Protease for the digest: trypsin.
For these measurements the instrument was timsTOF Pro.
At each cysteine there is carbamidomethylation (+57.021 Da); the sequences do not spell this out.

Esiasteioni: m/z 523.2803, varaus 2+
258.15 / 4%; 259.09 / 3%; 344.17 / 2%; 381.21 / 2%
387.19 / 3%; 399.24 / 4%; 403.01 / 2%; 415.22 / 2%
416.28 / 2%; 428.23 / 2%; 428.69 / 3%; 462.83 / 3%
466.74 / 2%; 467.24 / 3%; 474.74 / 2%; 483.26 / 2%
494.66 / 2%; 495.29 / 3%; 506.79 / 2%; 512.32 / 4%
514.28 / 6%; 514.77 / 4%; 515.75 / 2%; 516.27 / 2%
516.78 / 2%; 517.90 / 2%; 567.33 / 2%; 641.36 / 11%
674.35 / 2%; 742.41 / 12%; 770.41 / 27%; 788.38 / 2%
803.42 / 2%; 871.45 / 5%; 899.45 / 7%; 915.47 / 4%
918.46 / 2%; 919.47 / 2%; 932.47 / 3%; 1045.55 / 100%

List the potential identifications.
1) IERLEEEK - very strong, 99%

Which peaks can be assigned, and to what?
258.15 → y2-H2O
387.19 → y3-H2O
399.24 → b3
466.74 → y7^2+
512.32 → b4
514.28 → prec-H2O^2+
514.77 → prec-NH3^2+
641.36 → b5
770.41 → b6
871.45 → a7
899.45 → b7
932.47 → y7
1045.55 → prec